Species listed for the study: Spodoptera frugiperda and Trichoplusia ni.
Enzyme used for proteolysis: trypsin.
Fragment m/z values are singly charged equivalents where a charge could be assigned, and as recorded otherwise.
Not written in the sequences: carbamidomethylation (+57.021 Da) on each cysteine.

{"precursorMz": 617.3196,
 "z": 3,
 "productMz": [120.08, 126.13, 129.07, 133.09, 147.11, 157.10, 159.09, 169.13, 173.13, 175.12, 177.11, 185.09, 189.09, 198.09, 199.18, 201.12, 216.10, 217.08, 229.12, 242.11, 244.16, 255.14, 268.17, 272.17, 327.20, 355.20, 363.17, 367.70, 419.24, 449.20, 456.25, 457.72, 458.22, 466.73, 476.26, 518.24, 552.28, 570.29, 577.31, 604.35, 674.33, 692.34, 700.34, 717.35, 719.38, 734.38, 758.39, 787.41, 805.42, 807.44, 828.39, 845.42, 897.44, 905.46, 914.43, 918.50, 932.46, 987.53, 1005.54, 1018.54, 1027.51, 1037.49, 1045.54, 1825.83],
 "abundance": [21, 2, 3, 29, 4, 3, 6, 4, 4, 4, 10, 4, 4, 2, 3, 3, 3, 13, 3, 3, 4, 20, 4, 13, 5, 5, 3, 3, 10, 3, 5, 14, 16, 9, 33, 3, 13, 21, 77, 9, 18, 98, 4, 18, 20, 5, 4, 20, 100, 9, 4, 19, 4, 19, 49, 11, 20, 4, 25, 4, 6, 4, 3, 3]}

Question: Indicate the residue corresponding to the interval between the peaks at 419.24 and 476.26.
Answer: Spacing 57.02 -> glycine (G), residue mass 57.02.

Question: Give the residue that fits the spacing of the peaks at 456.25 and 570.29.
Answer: Here the gap is 114.04, a match for asparagine (N) with its residue mass of 114.04.

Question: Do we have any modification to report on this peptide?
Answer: No.

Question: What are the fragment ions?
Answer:
m/z 120.08: immonium F
m/z 157.10: a2
m/z 173.13: SI-28 internal
m/z 175.12: y1
m/z 185.09: b2
m/z 189.09: DT-28 internal
m/z 198.09: TN-18 internal
m/z 201.12: SI internal
m/z 216.10: TN internal
m/z 217.08: DT internal
m/z 229.12: LD internal
m/z 242.11: b3
m/z 255.14: y2-17
m/z 268.17: PGI internal
m/z 272.17: y2
m/z 327.20: a4
m/z 355.20: b4
m/z 363.17: TNF internal
m/z 419.24: y3
m/z 456.25: b5
m/z 476.26: y4
m/z 552.28: b6-18
m/z 570.29: b6
m/z 577.31: y5
m/z 674.33: y6-18
m/z 692.34: y6
m/z 717.35: b7
m/z 787.41: y7-18
m/z 805.42: y7
m/z 828.39: b8-17
m/z 845.42: b8
m/z 914.43: b9-18
m/z 918.50: y8
m/z 932.46: b9
m/z 987.53: y9-18
m/z 1005.54: y9
m/z 1027.51: b10-18
m/z 1045.54: b10

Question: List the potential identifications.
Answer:
#1 SPGITNFQSILDTGFPR: high

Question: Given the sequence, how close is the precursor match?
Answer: That is an error of 0.0 ppm, since the calculated m/z is 617.3196.